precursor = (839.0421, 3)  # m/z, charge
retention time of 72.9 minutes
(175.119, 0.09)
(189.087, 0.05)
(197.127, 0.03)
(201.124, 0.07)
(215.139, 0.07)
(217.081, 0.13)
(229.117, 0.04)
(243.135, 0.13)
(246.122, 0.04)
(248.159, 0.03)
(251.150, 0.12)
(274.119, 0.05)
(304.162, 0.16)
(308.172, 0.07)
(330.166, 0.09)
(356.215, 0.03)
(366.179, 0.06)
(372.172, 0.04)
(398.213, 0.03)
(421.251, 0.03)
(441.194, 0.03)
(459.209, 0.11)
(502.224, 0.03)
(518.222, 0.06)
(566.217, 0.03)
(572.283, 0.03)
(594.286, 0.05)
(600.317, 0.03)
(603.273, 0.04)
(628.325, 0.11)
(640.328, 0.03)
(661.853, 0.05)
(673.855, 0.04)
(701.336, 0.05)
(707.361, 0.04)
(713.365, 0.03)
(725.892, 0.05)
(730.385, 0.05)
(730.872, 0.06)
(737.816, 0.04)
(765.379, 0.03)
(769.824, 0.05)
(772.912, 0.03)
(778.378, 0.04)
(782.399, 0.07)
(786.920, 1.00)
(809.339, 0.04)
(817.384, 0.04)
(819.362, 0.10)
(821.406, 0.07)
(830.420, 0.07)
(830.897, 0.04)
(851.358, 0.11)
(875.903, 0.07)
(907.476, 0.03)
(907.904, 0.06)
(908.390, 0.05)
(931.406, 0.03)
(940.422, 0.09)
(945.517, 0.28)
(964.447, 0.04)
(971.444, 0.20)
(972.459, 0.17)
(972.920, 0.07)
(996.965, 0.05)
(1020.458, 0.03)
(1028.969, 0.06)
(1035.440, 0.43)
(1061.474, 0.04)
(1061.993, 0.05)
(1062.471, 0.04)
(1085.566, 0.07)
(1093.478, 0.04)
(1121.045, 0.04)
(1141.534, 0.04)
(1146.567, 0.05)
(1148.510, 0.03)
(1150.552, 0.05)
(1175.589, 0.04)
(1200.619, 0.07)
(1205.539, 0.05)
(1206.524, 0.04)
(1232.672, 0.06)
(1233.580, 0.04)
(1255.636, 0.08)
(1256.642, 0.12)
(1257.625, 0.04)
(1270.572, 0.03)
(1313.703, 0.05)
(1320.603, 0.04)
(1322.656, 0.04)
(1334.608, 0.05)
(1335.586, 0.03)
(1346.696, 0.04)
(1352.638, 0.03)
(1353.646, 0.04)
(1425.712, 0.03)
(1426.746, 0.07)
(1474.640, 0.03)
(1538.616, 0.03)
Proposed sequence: TDIELEIYGM(+15.99)EGIPEKDM(+15.99)DER [secure]
Molecular formula: C105H167N25O42S2
Theoretical neutral mass: 2514.1142 Da
Share of listed intensity explained: 34%
Species: Homo sapiens
Precursor neutral mass: 2514.104 Da
Order not fixed by the main ion series: T1-D2, G9-M10, P14-E15, K16-D17, M18-D19
Annotated peaks: y1 175.119, a2 189.087, b2 217.081, y2 304.162, b3 330.166, int. IEL 356.215, int. ELE 372.172, b4-H2O 441.194, b4 459.209, y4-CH4SO 502.224, y8++ 518.222, y4 566.217, b5 572.283, y10++ 603.273, b6 701.336, y13++ 769.824, y6 809.339, y14-CH4SO++ 819.362, y14++ 851.358, y15-CH4SO++ 875.903, y15++ 907.904, y8-CH4SO 971.444, y17-CH4SO++ 996.965, y17-NH3++ 1020.458, y17++ 1028.969, y8 1035.440, y18++ 1093.478, y19-NH3++ 1141.534, y9 1148.510, y10 1205.539, y11 1334.608, y13-CH4SO 1474.640, y13 1538.616

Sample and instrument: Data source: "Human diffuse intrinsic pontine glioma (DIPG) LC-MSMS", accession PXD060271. Source organism: Homo sapiens. Whole cell lysates pulled down with anti-Flag affinity gel; eluates run on SDS-PAGE, Coomassie-stained, all bands excised and in-gel digested; LC-MS/MS on Q Exactive HF; proteins searched against human UniProt at 1% FDR. Conditions of this sample: material: cells; extract: anti-Flag immunoprecipitation. The peptides come from proteins digested with trypsin. Instrument: Q Exactive HF, HCD.